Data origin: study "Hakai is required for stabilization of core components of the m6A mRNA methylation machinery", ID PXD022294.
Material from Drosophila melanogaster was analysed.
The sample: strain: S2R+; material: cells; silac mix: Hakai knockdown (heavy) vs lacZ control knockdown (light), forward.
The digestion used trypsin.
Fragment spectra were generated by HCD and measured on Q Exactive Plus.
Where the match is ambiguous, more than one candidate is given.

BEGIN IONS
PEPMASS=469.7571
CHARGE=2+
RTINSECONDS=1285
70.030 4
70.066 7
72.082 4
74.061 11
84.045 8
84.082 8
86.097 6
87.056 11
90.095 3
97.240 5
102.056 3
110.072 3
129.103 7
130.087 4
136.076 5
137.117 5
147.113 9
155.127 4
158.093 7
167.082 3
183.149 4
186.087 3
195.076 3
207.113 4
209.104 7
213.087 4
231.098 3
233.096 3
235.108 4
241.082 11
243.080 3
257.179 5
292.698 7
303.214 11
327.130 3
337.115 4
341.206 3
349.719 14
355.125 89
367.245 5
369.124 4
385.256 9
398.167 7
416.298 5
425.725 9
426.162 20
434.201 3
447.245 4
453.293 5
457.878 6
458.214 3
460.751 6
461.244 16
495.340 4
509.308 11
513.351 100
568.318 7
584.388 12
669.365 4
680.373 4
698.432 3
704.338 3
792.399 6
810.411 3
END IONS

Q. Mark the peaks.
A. 147.113 y1, 303.214 y2, 416.298 y3, 513.351 y4, 257.179 y4++, 584.388 y5, 292.698 y5++, 698.432 y6, 349.719 y6++, 241.082 b2, 355.125 b3, 426.162 b4, 792.399 b7, 129.103 y1-H2O, 130.087 y1-NH3, 495.340 y4-H2O, 341.206 y6-NH3++, 337.115 b3-H2O, 84.045 a1, 213.087 a2, 327.130 a3, 398.167 a4, 460.751 p-H2O++, 461.244 p-NH3++, 158.093 int. NA-CO, 186.087 int. NA, 367.245 int. PIR, 70.066 immonium P, 84.082 immonium K-NH3, 86.097 immonium L/I, 87.056 immonium N, 102.056 immonium E

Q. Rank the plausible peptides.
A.
#1 (pyro)-QENAPIRK, 0.99

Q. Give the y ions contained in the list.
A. y1, y2, y3, y4, y5 and y6.

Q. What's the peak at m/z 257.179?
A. The identity of the m/z 257.179 peak is y4++: the last 4 residues (PIRK), charge 2+.